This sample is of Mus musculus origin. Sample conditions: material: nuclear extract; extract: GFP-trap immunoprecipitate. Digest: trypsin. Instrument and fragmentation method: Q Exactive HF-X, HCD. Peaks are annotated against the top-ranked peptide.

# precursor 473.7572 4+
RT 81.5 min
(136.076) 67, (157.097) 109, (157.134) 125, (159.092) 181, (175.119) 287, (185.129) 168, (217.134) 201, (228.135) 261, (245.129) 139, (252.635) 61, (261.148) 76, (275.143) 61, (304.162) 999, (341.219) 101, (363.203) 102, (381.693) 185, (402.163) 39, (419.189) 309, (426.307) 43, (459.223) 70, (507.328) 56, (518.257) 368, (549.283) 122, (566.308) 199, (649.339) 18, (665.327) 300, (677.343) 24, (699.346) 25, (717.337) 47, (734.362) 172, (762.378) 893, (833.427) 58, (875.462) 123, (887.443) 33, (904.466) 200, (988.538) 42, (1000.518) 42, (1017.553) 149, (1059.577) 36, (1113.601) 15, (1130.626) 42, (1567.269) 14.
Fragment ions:
mz,ion
175.119,y1
304.162,y2
419.189,y3
518.257,y4
665.327,y5
762.378,y6
381.693,y6++
875.462,y7
988.538,y8
1059.577,y9
363.203,b3
549.283,b4
275.143,b4++
677.343,b5
734.362,b6
833.427,b7
904.466,b8
1017.553,b9
1130.626,b10
402.163,y3-NH3
717.337,b6-NH3
887.443,b8-NH3
1000.518,b9-NH3
1113.601,b10-NH3
157.097,internal-GV
157.134,internal-AL-CO
185.129,internal-AL
217.134,internal-PF-CO
228.135,internal-GVA
245.129,internal-PF
341.219,internal-GVAL
459.223,internal-PFVD
136.076,Y immonium
159.092,W immonium
Sequence: KYAWQGVALLPFVDER
Confidence: 99%
Molecular formula: C90H134N22O23; Theoretical neutral mass: 1890.9992 Da; Precursor error: +0.3 ppm; Cleavages seen: 13 of 15; From protein: 5'-3' exoribonuclease 2 (Xrn2, Q9DBR1); Protein positions: 641-656; Organism: Mus musculus; Observed mass: 1891.000 Da